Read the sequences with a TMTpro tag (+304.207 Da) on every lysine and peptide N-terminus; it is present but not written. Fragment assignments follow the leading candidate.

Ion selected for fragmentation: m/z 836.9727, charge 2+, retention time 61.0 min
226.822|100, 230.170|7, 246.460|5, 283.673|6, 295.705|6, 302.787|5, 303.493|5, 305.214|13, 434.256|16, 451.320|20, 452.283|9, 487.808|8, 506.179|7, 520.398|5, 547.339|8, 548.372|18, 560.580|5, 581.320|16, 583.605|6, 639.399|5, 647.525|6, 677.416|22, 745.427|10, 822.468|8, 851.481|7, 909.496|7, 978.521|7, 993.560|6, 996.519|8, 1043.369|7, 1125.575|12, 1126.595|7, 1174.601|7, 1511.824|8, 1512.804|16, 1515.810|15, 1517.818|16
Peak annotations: y1 +K 451.320, y3 +PE 677.416, y5 +SS 851.481, y7 +FQ 1126.595, b1 +E 434.256, b2 +L 547.339, b4 +FQ 822.468, b5 +S 909.496, b6 +S 996.519, b6-H2O 978.521, tag ion 305.214
Matches: {"ELFQSSPEK": "98%"}
Calculated mass: 1671.9329 Da; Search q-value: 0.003; Species: Bdellovibrio bacteriovorus

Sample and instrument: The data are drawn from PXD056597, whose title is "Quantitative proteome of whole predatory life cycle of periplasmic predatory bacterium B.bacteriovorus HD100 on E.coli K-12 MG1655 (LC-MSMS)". Species sampled: Bdellovibrio bacteriovorus HD100. Sample conditions: strain: HD100 and K-12 MG1655; material: cell pellet; genotype: wild type; medium: Ca/HEPES buffer. The sample was digested using trypsin. The peptides were measured on Orbitrap Fusion Lumos.